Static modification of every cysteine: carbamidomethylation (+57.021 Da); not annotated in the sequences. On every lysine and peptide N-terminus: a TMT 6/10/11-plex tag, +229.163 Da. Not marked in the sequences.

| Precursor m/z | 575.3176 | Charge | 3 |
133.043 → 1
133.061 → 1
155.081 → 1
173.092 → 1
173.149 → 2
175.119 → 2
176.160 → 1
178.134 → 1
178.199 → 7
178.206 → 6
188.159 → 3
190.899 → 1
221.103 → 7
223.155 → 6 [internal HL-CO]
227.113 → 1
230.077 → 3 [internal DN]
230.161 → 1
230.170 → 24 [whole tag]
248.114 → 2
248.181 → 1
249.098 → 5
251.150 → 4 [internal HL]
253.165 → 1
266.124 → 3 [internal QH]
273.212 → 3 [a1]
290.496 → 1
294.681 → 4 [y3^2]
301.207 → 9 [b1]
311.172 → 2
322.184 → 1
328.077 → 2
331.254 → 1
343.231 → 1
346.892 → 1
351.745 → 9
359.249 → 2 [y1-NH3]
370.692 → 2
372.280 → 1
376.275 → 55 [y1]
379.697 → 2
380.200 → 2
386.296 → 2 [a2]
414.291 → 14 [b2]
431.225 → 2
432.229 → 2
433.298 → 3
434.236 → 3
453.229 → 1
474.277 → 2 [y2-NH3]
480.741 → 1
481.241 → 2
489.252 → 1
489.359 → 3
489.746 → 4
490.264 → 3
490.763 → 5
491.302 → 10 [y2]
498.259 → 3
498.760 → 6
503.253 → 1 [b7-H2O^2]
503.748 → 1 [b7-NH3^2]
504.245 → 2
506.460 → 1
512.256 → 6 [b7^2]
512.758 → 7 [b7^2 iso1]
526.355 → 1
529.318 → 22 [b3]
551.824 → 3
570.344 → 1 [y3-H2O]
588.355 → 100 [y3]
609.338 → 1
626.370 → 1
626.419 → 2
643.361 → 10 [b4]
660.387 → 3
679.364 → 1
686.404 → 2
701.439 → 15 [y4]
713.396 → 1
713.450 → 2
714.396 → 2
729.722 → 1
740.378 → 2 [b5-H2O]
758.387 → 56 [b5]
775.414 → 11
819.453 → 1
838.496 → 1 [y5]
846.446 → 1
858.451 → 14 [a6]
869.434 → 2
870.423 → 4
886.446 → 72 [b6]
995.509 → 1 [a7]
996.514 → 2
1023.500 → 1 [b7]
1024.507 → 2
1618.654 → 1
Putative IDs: {"ALDNDQHLPDK": "99%"}
Elemental formula: C69[13C]8H124N18[15N]2O24
Intensity explained: 74%
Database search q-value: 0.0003
From protein: E3 ubiquitin-protein ligase RNF213 (Rnf213, E9Q555)
Protein's organism: Mus musculus
Residues the ladder does not order: none

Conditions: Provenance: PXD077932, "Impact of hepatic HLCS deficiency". In terms of species, the sample is from Mus musculus. The sample: run type: fraction series; material: liver; genotype: Hlcs floxed; time: 24 h fasted; tmt mix: eGFP-injected control and iCre-injected Hlcs liver knockout; fraction: 17. Proteolytic enzyme: trypsin. MS instrument: Orbitrap Fusion Lumos | fragmentation: HCD.